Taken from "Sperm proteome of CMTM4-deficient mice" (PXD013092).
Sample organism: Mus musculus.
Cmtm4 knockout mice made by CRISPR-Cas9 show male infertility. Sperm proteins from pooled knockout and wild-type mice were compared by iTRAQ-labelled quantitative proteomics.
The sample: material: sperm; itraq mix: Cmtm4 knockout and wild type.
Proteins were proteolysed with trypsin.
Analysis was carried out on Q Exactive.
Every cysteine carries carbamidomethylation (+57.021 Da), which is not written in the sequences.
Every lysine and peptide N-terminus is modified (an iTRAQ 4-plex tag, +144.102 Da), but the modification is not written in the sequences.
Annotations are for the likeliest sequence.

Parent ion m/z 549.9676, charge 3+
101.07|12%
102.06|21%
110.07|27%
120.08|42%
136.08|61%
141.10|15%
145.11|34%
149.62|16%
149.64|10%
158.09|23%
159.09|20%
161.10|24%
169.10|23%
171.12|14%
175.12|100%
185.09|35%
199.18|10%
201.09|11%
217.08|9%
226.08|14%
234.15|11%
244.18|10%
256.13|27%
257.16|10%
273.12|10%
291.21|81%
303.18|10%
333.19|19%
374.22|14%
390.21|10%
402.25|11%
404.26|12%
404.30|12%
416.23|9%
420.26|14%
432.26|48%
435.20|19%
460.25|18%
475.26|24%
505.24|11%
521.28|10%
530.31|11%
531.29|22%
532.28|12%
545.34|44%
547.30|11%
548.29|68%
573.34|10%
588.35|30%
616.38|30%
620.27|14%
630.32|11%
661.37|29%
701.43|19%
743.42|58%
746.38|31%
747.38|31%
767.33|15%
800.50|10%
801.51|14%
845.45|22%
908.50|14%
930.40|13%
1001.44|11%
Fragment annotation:
175.12 → y1
435.20 → y3
548.29 → y4
661.37 → y5
432.26 → b3
545.34 → b4
616.38 → b5
158.09 → y1-NH3
404.26 → a3
101.07 → Q immonium
102.06 → E immonium
145.11 → whole tag
ID: SSLLAENQILMER - 99%
Chemical formula: C67[13C]3H122N19[15N]O23S
Error: +1.6 ppm
Matched intensity: 31%
Backbone bonds with an ion: 7 of 12
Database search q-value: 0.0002
Source protein: Protein Hook homolog 3 (Hook3, Q8BUK6)
Location: 214-226
Measured neutral mass: 1646.881 Da
Order not shown by the fragments: S1-L3, E6-Q8, M11-E12